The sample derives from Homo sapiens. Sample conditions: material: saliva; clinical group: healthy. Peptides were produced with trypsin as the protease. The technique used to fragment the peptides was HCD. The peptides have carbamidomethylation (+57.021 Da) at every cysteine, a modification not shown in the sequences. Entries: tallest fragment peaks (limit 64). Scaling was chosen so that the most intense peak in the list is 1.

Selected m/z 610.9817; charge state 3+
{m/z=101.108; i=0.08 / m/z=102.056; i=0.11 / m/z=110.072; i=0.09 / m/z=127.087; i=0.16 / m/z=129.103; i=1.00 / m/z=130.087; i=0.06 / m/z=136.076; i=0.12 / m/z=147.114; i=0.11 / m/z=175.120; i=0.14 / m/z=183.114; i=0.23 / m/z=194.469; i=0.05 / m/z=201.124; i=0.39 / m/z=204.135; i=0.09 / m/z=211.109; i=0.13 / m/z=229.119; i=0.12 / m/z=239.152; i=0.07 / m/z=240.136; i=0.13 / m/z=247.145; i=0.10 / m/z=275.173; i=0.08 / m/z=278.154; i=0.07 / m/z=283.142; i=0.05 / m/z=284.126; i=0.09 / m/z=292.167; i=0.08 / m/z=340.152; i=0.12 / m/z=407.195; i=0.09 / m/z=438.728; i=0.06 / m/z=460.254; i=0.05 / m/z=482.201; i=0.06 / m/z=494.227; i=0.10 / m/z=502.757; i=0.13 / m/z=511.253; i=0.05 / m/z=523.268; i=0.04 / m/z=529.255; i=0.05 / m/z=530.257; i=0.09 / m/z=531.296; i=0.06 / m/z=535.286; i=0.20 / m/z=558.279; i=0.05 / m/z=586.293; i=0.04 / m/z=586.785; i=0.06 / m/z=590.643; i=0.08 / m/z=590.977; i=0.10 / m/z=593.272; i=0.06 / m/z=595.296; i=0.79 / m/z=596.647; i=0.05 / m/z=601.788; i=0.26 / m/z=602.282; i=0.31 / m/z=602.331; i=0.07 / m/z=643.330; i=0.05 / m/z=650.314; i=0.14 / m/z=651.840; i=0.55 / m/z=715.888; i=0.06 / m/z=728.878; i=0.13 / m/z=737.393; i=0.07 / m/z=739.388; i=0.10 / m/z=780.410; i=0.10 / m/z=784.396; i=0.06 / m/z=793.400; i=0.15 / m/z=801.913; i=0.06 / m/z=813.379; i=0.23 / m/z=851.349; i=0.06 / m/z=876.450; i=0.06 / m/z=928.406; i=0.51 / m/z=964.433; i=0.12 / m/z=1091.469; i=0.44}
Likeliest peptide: EVEK[+43.0058]LGQGAHHAAGQAGK
Confidence: probable
Close rivals: none
Mods: carbamylation on K4; Precursor mass error: +5.5 ppm; Intensity explained: 52%; Protein match: Suprabasin (SBSN, Q6UWP8); Species: Homo sapiens; Order taken from the database: E1-V2, G6-Q7, G8-A9, G14-Q15
Ion assignments:
{m/z=101.108; i=0.08; assignment=immonium K / m/z=102.056; i=0.11; assignment=a1 / m/z=110.072; i=0.09; assignment=immonium H / m/z=127.087; i=0.16; assignment=none / m/z=129.103; i=1.00; assignment=y1-H2O / m/z=130.087; i=0.06; assignment=y1-NH3 / m/z=136.076; i=0.12; assignment=none / m/z=147.114; i=0.11; assignment=y1 / m/z=175.120; i=0.14; assignment=none / m/z=183.114; i=0.23; assignment=none / m/z=194.469; i=0.05; assignment=none / m/z=201.124; i=0.39; assignment=a2 / m/z=204.135; i=0.09; assignment=y2 / m/z=211.109; i=0.13; assignment=b2-H2O / m/z=229.119; i=0.12; assignment=b2 / m/z=239.152; i=0.07; assignment=none / m/z=240.136; i=0.13; assignment=none / m/z=247.145; i=0.10; assignment=none / m/z=275.173; i=0.08; assignment=y3 / m/z=278.154; i=0.07; assignment=none / m/z=283.142; i=0.05; assignment=none / m/z=284.126; i=0.09; assignment=none / m/z=292.167; i=0.08; assignment=none / m/z=340.152; i=0.12; assignment=b3-H2O / m/z=407.195; i=0.09; assignment=none / m/z=438.728; i=0.06; assignment=y9^2+ / m/z=460.254; i=0.05; assignment=y5 / m/z=482.201; i=0.06; assignment=none / m/z=494.227; i=0.10; assignment=none / m/z=502.757; i=0.13; assignment=y11^2+ / m/z=511.253; i=0.05; assignment=b4-H2O / m/z=523.268; i=0.04; assignment=none / m/z=529.255; i=0.05; assignment=none / m/z=530.257; i=0.09; assignment=none / m/z=531.296; i=0.06; assignment=y6 / m/z=535.286; i=0.20; assignment=none / m/z=558.279; i=0.05; assignment=y12-NH3^2+ / m/z=586.293; i=0.04; assignment=none / m/z=586.785; i=0.06; assignment=y13-NH3^2+ / m/z=590.643; i=0.08; assignment=none / m/z=590.977; i=0.10; assignment=none / m/z=593.272; i=0.06; assignment=none / m/z=595.296; i=0.79; assignment=y13^2+ / m/z=596.647; i=0.05; assignment=none / m/z=601.788; i=0.26; assignment=none / m/z=602.282; i=0.31; assignment=none / m/z=602.331; i=0.07; assignment=y7 / m/z=643.330; i=0.05; assignment=y14-NH3^2+ / m/z=650.314; i=0.14; assignment=none / m/z=651.840; i=0.55; assignment=y14^2+ / m/z=715.888; i=0.06; assignment=none / m/z=728.878; i=0.13; assignment=y15-NH3^2+ / m/z=737.393; i=0.07; assignment=y15^2+ / m/z=739.388; i=0.10; assignment=y8 / m/z=780.410; i=0.10; assignment=none / m/z=784.396; i=0.06; assignment=none / m/z=793.400; i=0.15; assignment=y16-NH3^2+ / m/z=801.913; i=0.06; assignment=y16^2+ / m/z=813.379; i=0.23; assignment=none / m/z=851.349; i=0.06; assignment=none / m/z=876.450; i=0.06; assignment=y9 / m/z=928.406; i=0.51; assignment=none / m/z=964.433; i=0.12; assignment=none / m/z=1091.469; i=0.44; assignment=none}